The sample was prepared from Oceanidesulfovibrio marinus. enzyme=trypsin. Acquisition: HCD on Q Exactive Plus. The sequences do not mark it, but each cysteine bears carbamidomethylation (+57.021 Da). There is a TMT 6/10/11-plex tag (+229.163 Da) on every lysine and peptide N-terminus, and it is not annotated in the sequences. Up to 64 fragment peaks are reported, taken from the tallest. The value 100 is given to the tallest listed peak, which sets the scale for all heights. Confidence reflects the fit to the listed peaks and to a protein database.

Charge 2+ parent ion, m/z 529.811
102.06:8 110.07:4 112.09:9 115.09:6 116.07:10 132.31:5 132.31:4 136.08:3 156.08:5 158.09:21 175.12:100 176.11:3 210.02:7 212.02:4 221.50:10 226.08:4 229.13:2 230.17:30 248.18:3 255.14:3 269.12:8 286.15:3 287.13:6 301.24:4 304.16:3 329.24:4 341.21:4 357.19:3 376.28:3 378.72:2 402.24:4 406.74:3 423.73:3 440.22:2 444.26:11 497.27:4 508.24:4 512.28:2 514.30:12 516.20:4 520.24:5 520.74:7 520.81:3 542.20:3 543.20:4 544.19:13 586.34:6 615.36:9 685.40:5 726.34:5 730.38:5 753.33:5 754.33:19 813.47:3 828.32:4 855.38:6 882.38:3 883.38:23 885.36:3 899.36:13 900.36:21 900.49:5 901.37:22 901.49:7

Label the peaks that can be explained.
m/z 175.12: y1
m/z 615.36: y7
m/z 730.38: y8
m/z 329.24: b1
m/z 444.26: b2
m/z 586.34: b4
m/z 685.40: b5
m/z 813.47: b7
m/z 158.09: y1-NH3
m/z 229.13: y2-NH3
m/z 286.15: y3-NH3
m/z 357.19: y4-NH3
m/z 301.24: a1
m/z 520.81: p-H2O++
m/z 112.09: imm. R-NH3
m/z 230.17: cleaved tag

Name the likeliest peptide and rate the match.
* VDAAVAGAR, 99%